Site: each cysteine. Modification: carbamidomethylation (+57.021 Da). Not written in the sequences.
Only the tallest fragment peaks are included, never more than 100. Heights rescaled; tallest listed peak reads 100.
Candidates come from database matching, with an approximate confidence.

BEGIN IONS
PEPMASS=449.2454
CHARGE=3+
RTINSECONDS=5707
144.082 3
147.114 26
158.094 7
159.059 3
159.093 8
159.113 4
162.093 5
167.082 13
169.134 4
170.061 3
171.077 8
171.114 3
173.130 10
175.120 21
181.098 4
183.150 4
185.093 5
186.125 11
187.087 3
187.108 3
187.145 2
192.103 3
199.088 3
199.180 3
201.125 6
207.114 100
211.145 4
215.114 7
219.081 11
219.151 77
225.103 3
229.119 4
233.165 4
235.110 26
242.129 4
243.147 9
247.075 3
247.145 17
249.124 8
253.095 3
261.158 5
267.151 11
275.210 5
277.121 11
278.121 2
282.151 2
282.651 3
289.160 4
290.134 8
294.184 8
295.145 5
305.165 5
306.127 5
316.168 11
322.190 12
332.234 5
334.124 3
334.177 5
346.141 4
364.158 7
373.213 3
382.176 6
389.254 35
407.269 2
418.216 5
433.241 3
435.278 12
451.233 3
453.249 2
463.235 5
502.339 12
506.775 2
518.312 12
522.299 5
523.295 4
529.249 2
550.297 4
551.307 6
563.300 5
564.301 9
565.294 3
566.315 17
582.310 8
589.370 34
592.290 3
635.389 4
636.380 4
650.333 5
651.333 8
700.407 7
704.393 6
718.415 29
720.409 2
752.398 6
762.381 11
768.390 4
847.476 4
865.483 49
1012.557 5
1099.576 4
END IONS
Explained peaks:
147.114 → y1
275.210 → y2
332.234 → y3
389.254 → y4
502.339 → y5
589.370 → y6
718.415 → y7
865.483 → y8
433.241 → y8 2+
1012.557 → y9
506.775 → y9 2+
1099.576 → y10
550.297 → y10 2+
247.145 → b2
334.177 → b3
700.407 → y7-H2O
847.476 → y8-H2O
316.168 → b3-H2O
463.235 → b4-H2O
219.151 → a2
243.147 → int GGK
382.176 → int SFF
What it could be:
* FVSFFESLGGKK	very strong, 99%
Modifications: none; Formula: C65H96N14O17; Bond coverage: 10 of 11; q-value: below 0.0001; Order taken from the database: F1-V2

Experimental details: Sample: Bombyx mori. Conditions of this sample: material: whole animal; time: egg, freshly laid (white); stage: egg. Proteolytic enzyme: trypsin. Instrument: Orbitrap Exploris 480 (fragmentation by HCD).